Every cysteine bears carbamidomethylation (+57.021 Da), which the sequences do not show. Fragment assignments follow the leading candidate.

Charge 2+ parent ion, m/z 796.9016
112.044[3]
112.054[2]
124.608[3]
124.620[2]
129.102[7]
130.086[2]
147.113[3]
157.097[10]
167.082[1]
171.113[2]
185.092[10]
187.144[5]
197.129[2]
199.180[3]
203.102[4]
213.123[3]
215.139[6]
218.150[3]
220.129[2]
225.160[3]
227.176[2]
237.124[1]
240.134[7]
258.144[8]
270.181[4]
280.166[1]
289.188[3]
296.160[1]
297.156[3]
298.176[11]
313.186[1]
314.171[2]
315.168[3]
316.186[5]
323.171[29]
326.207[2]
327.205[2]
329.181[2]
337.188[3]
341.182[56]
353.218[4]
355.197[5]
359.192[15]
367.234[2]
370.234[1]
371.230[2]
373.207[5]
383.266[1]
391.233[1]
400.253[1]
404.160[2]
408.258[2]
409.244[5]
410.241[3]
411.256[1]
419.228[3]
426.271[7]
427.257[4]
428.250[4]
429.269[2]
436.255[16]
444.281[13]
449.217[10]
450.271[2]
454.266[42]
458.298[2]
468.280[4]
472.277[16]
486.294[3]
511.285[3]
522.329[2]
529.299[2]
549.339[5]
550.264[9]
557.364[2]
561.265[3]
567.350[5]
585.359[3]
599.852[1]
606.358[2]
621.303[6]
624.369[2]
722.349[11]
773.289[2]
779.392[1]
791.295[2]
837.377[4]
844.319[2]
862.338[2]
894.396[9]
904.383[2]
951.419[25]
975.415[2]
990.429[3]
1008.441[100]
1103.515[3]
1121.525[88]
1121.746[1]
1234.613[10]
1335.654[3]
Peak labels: 147.113 -> y1 +K | 218.150 -> y2 +A | 289.188 -> y3 +A | 449.217 -> y4 +C | 550.264 -> y5 +T | 621.303 -> y6 +A | 722.349 -> y7 +T | 837.377 -> y8 +D | 894.396 -> y9 +G | 951.419 -> y10 +G | 1008.441 -> y11 +G | 1121.525 -> y12 +I | 561.265 -> y12^2 | 1234.613 -> y13 +I | 1335.654 -> y14 +T | 157.097 -> b2 +GV | 258.144 -> b3 +T | 359.192 -> b4 +T | 472.277 -> b5 +I | 585.359 -> b6 +I | 130.086 -> y1-NH3 | 990.429 -> y11-H2O | 1103.515 -> y12-H2O | 240.134 -> b3-H2O | 341.182 -> b4-H2O | 454.266 -> b5-H2O | 567.350 -> b6-H2O | 624.369 -> b7-H2O | 129.102 -> a2 | 444.281 -> a5 | 557.364 -> a6 | 171.113 -> internal-IG | 185.092 -> internal-TT-H2O | 187.144 -> internal-TI-CO | 197.129 -> internal-TI-H2O | 199.180 -> internal-II-CO | 203.102 -> internal-TT | 215.139 -> internal-TI | 227.176 -> internal-II | 298.176 -> internal-TTI-H2O | 316.186 -> internal-TTI | 404.160 -> internal-ATCA | 429.269 -> internal-TTII
ID: GVTTIIGGGDTATCAAK [firm, 99%]
Modifications: only the fixed ones
Chemical formula: C65H113N19O25S
Monoisotopic mass: 1591.7876 Da
Intensity explained: 75%
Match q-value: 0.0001
From protein: Phosphoglycerate kinase (PSYICH_LOCUS11783, A0A9P0D9P9)
Position in protein: 393-409
Organism: Psylliodes chrysocephalus
Observed mass: 1591.789 Da
Order taken from the database: G1-V2

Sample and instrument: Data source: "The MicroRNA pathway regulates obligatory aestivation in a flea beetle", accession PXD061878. Sample organism: Psylliodes chrysocephalus. The study asks whether the microRNA pathway regulates obligatory summer dormancy (aestivation) in the cabbage stem flea beetle. Female adults fed dsRNA against Dicer-1 and Drosha, or control dsRNA against GFP, were sampled before aestivation (5 days) and during aestivation (15 days), with controls also at 30 days. Whole-body proteomes were compared by label-free quantification. Sample conditions: material: whole body, adult females (pool of 4). Protease for the digest: trypsin. The mass spectrometer used was Q Exactive, with HCD as the fragmentation method.